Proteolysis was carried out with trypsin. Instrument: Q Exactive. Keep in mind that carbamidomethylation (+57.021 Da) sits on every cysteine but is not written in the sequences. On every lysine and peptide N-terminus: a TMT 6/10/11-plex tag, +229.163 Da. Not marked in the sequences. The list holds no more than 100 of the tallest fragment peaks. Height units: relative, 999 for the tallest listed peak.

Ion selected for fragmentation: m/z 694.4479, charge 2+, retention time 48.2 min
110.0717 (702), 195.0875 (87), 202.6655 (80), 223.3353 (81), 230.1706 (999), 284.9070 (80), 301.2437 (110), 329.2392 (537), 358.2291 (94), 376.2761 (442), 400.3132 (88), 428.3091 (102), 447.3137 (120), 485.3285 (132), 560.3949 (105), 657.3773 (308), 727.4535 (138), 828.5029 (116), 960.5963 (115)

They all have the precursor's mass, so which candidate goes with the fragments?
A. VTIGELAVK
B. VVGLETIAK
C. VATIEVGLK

Answer: B

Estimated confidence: 99%
Ions assigned:
ion	m/z
intact tag	230.17
a1+	301.24
b1+	329.24
y1+	376.28
a2+	400.31
b2+	428.31
y2+	447.31
b3+	485.33
y3+	560.39
b5+	727.45
b6+	828.50
y7+	960.60